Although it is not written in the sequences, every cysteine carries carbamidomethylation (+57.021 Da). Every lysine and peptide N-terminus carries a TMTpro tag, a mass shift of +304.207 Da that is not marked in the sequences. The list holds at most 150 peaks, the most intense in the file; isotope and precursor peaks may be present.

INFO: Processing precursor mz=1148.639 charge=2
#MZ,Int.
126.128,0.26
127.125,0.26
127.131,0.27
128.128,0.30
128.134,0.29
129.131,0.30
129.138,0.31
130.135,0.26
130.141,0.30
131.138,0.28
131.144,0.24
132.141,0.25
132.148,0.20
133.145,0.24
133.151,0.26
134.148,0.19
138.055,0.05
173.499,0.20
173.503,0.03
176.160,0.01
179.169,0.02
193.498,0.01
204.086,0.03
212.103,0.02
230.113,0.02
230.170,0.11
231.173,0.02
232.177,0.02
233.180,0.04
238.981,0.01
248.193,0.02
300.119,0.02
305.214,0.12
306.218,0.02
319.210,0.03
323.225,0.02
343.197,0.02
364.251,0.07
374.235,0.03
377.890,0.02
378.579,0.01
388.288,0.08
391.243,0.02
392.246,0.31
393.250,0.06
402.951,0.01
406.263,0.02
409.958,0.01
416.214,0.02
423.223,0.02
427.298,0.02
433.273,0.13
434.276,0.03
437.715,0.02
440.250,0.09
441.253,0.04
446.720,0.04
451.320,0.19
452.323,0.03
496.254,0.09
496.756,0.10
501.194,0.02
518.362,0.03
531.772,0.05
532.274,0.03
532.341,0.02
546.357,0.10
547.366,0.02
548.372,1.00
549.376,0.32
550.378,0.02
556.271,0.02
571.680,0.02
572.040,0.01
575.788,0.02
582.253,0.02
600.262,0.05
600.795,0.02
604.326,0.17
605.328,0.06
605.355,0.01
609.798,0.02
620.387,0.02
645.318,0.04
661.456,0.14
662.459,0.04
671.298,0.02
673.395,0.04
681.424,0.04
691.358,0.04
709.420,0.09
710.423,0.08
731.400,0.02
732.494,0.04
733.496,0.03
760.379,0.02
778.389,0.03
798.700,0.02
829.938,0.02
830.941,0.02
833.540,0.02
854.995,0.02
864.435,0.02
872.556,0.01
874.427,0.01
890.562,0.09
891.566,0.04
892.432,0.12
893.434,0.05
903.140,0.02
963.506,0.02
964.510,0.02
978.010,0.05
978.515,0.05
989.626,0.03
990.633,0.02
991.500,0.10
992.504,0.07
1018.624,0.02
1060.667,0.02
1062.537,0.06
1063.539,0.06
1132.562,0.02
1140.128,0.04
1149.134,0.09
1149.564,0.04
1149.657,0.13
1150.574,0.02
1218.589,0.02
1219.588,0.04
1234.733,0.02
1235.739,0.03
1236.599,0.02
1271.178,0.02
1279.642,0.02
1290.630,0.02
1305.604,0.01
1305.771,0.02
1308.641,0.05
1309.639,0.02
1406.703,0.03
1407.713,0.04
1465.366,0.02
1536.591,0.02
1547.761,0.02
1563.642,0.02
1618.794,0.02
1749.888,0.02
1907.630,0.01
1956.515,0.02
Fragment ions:
451.320: y1
548.372: y2
661.456: y3
732.494: y4
833.540: y5
890.562: y6
989.626: y7
1060.667: y8
1234.733: y10
1305.771: y11
392.246: b1
604.326: b3
691.358: b4
778.389: b5
892.432: b6
991.500: b7
1062.537: b8
1236.599: b10
1406.703: b12
872.556: y6-H2O
760.379: b5-H2O
874.427: b6-H2O
1218.589: b10-H2O
1547.761: b14-NH3
1618.794: b15-NH3
364.251: a1
864.435: a6
963.506: a7
1140.128: precursor-NH3++
212.103: internal GTA-H2O
230.113: internal GTA
300.119: internal PDS
343.197: internal GTAL
501.194: internal PDSSN
600.262: internal PDSSNV
305.214: intact tag
126.128: tag reporter
127.125: tag reporter
127.131: tag reporter
128.128: tag reporter
128.134: tag reporter
129.131: tag reporter
129.138: tag reporter
130.135: tag reporter
130.141: tag reporter
131.138: tag reporter
131.144: tag reporter
132.141: tag reporter
132.148: tag reporter
133.145: tag reporter
133.151: tag reporter
134.148: tag reporter
306.218: intact tag isotope
393.250: b1 isotope
452.323: y1 isotope
549.376: y2 isotope
550.378: y2 2nd isotope
605.328: b3 isotope
662.459: y3 isotope
733.496: y4 isotope
891.566: y6 isotope
893.434: b6 isotope
964.510: a7 isotope
990.633: y7 isotope
992.504: b7 isotope
1063.539: b8 isotope
1235.739: y10 isotope
1407.713: b12 isotope
Proposed peptides:
#1 SPDSSNVASSAVGTALPK (0.99)
Modifications: only the fixed ones
Bond coverage: 15 of 17
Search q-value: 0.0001
Protein match: HECT domain E3 ubiquitin protein ligase 4 (Hectd4, A0A8I5ZZM0)
Neutral mass: 2295.263 Da

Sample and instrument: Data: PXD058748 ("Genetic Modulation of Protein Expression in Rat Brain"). This one is from Rattus norvegicus. Enzyme used for proteolysis: trypsin. Mass spectrometer: Orbitrap Fusion. Fragmentation method: HCD.